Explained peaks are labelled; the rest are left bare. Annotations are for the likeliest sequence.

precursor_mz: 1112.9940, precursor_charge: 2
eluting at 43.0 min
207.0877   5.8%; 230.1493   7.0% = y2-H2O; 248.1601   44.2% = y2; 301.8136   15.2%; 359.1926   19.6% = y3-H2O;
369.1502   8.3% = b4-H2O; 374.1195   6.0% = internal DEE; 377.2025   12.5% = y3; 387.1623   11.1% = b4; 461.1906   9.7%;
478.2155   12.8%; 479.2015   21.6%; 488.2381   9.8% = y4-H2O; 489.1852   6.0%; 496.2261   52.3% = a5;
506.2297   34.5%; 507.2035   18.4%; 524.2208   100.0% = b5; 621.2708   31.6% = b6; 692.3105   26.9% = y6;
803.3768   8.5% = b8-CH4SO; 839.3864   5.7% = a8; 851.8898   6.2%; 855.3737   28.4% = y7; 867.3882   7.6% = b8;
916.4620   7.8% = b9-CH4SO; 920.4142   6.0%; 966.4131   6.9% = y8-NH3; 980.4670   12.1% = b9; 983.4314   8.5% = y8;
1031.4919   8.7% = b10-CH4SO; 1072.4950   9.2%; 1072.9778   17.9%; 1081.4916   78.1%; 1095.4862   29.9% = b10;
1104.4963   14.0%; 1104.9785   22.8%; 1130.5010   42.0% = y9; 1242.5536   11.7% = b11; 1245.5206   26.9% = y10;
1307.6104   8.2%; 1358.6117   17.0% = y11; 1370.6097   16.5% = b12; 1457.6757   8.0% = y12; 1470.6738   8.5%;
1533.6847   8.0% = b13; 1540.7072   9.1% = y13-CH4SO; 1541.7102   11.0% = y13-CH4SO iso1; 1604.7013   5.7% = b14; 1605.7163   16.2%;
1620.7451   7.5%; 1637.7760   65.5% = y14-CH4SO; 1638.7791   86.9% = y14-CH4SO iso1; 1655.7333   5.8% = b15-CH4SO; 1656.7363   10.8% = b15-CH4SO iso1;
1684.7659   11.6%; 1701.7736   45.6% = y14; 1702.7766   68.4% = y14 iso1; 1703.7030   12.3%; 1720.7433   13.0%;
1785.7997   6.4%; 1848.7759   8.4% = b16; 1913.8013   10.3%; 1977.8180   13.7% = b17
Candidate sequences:
- NGNTHPM[Oxidation]VIDFQYADEETK (confidence 99%)
Modifications: oxidation on M7 | Matched intensity: 71% | Bond coverage: 13 of 18 | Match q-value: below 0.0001 | Species: Sordaria macrospora

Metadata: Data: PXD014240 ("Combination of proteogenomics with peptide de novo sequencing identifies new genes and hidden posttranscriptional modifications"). The sample comes from Sordaria macrospora. Conditions of this sample: strain: R19027 (wild type); genotype: wild type; genome: PRJNA391581; material: mycelium; time: 7 days; medium: BMM liquid medium; method: trypsin digestion, pH 8. The proteins were cleaved with trypsin.